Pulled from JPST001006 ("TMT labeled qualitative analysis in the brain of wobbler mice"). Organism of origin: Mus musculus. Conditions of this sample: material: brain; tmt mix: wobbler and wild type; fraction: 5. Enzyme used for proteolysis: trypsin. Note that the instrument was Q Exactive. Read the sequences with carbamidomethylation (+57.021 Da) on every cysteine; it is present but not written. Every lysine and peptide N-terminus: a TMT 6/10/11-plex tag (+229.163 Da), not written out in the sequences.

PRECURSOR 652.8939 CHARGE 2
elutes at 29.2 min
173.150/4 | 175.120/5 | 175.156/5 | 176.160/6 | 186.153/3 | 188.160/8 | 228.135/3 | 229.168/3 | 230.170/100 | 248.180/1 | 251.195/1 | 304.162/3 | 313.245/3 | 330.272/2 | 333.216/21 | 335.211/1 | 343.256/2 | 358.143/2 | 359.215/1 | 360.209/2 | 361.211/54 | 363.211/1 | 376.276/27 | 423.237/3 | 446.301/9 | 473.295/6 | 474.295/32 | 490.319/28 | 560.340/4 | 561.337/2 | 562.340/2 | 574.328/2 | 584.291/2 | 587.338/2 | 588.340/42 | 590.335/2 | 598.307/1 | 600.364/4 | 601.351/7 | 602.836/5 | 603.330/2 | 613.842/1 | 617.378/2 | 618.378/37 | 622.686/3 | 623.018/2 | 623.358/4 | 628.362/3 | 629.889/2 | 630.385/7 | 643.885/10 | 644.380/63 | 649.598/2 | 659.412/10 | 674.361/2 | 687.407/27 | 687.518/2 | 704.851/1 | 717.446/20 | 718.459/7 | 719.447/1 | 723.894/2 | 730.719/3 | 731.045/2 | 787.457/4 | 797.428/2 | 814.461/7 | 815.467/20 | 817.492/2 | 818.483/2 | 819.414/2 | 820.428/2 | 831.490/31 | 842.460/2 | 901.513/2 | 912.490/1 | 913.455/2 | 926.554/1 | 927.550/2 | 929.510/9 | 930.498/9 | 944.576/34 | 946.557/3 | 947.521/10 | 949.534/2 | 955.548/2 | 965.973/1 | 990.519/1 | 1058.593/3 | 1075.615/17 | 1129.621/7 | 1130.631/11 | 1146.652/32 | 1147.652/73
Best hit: MLNVQNK [near certain]
Modifications: only the fixed ones
Formula: C51[13C]8H103N13[15N]2O15S
Matched intensity: 66%
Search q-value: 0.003
Order not shown by the fragments: none
Annotated peaks:
230.170,intact tag
644.380,parent-NH3(2+)
361.211,b1
588.340,b3
618.378,y3
944.576,y6
474.295,b2
831.490,y5
490.319,y2
376.276,y1
687.407,b4
333.216,a1
815.467,b5
717.446,y4
643.885,parent-H2O(2+)
659.412,a4
929.510,b6
446.301,a2
814.461,y5-NH3
601.351,y3-NH3
473.295,y2-NH3
560.340,a3
600.364,y3-H2O
228.135,int(LN)
927.550,y6-NH3
901.513,a6
912.490,b6-NH3